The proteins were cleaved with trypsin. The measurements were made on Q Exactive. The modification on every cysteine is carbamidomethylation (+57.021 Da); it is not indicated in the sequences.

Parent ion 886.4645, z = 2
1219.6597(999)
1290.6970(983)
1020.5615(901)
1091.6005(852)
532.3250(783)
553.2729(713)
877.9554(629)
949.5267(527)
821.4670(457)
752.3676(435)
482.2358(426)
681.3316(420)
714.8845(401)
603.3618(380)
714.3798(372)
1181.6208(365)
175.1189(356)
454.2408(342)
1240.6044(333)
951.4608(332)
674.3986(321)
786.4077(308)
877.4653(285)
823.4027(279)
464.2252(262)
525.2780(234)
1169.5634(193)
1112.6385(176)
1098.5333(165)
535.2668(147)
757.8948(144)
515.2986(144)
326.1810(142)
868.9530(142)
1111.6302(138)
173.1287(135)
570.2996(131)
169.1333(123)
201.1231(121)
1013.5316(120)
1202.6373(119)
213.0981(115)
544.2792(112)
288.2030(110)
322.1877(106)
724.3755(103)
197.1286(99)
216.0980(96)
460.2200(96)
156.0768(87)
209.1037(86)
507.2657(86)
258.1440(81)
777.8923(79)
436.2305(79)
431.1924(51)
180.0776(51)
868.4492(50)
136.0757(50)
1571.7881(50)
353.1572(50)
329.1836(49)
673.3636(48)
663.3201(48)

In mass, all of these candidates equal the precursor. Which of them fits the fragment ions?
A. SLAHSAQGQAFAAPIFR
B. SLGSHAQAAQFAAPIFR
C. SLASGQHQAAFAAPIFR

B - SLGSHAQAAQFAAPIFR. b and y ions matched: 15 for A, 25 for B and 16 for C.

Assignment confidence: very high
Fragment assignments:
mz,ion
173.1287,a2
175.1189,y1
201.1231,b2
209.1037,int(HA)
258.1440,b3
322.1877,y2
353.1572,int(GSHA)
454.2408,a5
464.2252,b5-H2O
482.2358,b5
515.2986,y4-NH3
525.2780,a6
532.3250,y4
535.2668,b6-H2O
553.2729,b6
603.3618,y5
663.3201,b7-H2O
674.3986,y6
681.3316,b7
714.3798,y13 2+
714.8845,y13 2+ isotope
724.3755,a8
752.3676,b8
757.8948,y14 2+
777.8923,y15-NH3 2+
786.4077,y15 2+
821.4670,y7
823.4027,b9
877.4653,precursor-H2O 2+
877.9554,precursor-NH3 2+
949.5267,y8
951.4608,b10
1020.5615,y9
1091.6005,y10
1098.5333,b11
1169.5634,b12
1202.6373,y11-NH3
1219.6597,y11
1240.6044,b13
1290.6970,y12